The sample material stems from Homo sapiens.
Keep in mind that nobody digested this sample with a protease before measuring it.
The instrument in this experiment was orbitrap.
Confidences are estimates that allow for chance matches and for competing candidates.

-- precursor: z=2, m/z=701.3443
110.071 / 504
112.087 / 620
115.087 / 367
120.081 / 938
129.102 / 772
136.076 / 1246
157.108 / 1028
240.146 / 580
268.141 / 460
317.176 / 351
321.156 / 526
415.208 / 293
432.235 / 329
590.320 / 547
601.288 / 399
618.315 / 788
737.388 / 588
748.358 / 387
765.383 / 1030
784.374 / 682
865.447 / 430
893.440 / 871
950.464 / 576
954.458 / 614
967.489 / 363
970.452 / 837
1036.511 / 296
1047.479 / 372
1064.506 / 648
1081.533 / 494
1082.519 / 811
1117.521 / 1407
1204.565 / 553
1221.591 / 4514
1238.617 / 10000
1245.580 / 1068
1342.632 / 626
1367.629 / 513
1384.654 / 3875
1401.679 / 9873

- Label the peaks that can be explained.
  784.374: y6, 970.452: y7, 1117.521: y8, 1245.580: y9, 432.235: b3, 618.315: b4, 765.383: b5, 893.440: b6, 950.464: b7, 1064.506: b8, 321.156: y2-NH3, 268.141: b2-NH3, 415.208: b3-NH3, 601.288: b4-NH3, 748.358: b5-NH3, 1047.479: b8-NH3, 590.320: a4, 737.388: a5, 865.447: a6, 1036.511: a8, 1401.679: precursor, 112.087: immonium R-NH3, 120.081: immonium F, 136.076: immonium Y

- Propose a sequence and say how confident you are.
  RQFWFQGNRY (prob. 99%)

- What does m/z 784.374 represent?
  m/z 784.374 is identified as y6, representing the last 6 residues (FQGNRY), charge 1+.

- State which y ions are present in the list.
  y6, y7, y8 and y9.

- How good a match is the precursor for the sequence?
  The error is +0.2 ppm, given a calculated m/z of 701.3442.